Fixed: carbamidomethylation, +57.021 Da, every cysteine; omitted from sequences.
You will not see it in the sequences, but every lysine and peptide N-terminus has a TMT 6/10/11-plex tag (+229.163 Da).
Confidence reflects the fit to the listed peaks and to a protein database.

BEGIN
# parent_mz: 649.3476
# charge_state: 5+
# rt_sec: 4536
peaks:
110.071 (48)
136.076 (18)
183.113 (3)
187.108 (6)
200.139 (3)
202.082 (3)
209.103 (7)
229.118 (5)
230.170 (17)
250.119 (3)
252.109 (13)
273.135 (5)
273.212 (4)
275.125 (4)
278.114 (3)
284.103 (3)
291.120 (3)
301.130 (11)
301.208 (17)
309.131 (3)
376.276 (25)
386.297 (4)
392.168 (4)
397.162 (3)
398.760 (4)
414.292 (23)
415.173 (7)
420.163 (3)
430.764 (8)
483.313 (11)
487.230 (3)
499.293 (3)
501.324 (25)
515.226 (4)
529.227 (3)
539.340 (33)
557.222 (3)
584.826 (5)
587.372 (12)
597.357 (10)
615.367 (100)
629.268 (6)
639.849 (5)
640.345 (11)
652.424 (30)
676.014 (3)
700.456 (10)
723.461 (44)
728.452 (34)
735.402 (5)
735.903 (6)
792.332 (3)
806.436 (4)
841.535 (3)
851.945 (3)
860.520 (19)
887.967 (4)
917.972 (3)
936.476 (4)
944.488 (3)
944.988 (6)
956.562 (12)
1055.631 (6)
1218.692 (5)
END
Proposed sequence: ALSNLIDVYHNYSNIQGNHHALYK, probability 99%
Modifications: only the fixed ones
Elemental formula: C141[13C]8H226N38[15N]2O41
Precursor mass error: -0.7 ppm
Share of listed intensity explained: 90%
Bond coverage: 18 of 23
Organism: Mus musculus
Precursor neutral mass: 3241.702 Da
Interpreted peaks:
* 376.28 = y1+
* 539.34 = y2+
* 652.42 = y3+
* 723.46 = y4+
* 860.52 = y5+
* 430.76 = y5++
* 499.29 = y6++
* 584.83 = y8++
* 944.49 = y14++
* 301.21 = b1+
* 414.29 = b2+
* 501.32 = b3+
* 615.37 = b4+
* 728.45 = b5+
* 841.54 = b6+
* 956.56 = b7+
* 1055.63 = b8+
* 1218.69 = b9+
* 735.40 = b11++
* 640.35 = y9-NH3++
* 483.31 = b3-H2O+
* 597.36 = b4-H2O+
* 851.95 = b13-NH3++
* 273.21 = a1+
* 386.30 = a2+
* 587.37 = a4+
* 700.46 = a5+
* 202.08 = internal SN
* 209.10 = internal HA
* 229.12 = internal ID
* 250.12 = internal NY-CO
* 252.11 = internal HN
* 273.14 = internal YH-CO
* 275.13 = internal HH
* 278.11 = internal NY
* 301.13 = internal YH
* 309.13 = internal GNH
* 415.17 = internal YHN
* 515.23 = internal DVYH
* 110.07 = imm(H)
* 136.08 = imm(Y)
* 230.17 = tag ion
* 735.90 = b11++ iso1
* 944.99 = y14++ iso1

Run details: Species in the dataset: Homo sapiens and Mus musculus. Experimental condition: material: patient-derived xenograft tumor; clinical group: ER-positive breast cancer; fraction: 04. For digestion, trypsin was used. Instrument: LTQ Orbitrap, HCD.